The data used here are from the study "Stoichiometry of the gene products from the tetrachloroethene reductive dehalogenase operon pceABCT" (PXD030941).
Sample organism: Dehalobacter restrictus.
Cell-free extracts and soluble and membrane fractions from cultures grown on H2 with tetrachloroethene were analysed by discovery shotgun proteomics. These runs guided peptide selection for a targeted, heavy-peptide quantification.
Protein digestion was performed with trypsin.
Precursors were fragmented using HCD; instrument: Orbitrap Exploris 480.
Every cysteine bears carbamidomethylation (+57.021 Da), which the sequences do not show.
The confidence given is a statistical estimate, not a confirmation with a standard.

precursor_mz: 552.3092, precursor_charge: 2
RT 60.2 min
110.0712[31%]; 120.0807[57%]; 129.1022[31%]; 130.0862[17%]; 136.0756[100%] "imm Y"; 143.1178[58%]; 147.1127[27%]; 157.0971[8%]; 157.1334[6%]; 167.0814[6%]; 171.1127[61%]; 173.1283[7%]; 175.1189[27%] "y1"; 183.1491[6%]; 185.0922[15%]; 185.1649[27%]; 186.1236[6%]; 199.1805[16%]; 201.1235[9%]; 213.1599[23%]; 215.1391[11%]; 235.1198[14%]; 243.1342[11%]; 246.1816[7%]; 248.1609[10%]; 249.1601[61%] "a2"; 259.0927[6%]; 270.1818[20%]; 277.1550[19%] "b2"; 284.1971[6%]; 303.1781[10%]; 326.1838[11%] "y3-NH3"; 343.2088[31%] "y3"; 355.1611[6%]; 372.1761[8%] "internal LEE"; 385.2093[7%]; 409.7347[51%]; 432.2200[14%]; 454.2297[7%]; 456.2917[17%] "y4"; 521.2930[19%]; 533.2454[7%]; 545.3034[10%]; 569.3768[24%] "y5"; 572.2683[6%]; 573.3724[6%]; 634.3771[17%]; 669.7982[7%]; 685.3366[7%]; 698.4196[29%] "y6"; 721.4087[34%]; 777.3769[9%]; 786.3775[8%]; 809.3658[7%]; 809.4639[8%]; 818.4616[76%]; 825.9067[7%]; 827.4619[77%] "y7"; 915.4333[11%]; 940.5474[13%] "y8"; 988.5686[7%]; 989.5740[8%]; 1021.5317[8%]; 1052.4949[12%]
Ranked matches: {"YLEELLPAR": "99%"}
Monoisotopic mass: 1102.6023 Da | Precursor error: +1.4 ppm | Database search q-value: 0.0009 | Protein match: tRNA 5-hydroxyuridine methyltransferase (trmR, A0A857DJQ0) | Position in protein: 10-18 | Organism: Dehalobacter restrictus | Observed mass: 1102.604 Da | Residues whose order the peaks leave open: P7-A8
Likely also present: LGLPSISSVTK (2+, m/z 551.33): y1 147.1127, b2 171.1127, y2 248.1609, b3 284.1971, y5 521.2930, y6 634.3771, y7 721.4087, y8 818.4616, y10 988.5686